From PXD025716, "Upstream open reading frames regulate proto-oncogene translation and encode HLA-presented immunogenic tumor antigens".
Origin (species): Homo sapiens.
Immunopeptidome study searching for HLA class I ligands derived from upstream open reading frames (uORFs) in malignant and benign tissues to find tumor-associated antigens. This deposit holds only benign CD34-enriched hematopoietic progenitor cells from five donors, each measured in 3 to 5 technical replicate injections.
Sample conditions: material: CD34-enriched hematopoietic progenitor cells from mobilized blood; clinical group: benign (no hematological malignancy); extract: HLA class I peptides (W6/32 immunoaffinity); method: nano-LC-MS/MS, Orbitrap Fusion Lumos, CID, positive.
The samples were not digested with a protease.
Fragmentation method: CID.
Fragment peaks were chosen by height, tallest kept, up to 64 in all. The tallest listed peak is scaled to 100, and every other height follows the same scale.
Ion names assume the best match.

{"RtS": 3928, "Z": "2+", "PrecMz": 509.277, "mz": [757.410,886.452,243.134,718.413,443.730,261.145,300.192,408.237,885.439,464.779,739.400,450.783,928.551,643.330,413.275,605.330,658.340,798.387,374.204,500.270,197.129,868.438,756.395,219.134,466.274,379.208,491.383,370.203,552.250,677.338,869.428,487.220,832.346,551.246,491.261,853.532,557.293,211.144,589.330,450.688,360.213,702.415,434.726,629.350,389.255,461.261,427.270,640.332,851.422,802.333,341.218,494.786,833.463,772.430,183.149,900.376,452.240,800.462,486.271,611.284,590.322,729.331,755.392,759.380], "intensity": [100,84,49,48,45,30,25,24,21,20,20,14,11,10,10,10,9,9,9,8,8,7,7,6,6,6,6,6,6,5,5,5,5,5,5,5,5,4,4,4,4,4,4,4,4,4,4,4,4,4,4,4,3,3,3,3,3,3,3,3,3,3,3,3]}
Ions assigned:
261.145  y2
360.213  y3
461.261  y4
677.338  y6
341.218  b3
557.293  b5
658.340  b6
757.410  b7
886.452  b8
243.134  y2-H2O
640.332  b6-H2O
739.400  b7-H2O
868.438  b8-H2O
869.428  b8-NH3
500.270  precursor-H2O++
Matches:
1) QLVDTTVEL | confident, 99%
Modified residues: none
Molecular formula: C44H76N10O17
Theoretical neutral mass: 1016.5390 Da
Backbone bonds with an ion: 5 of 8
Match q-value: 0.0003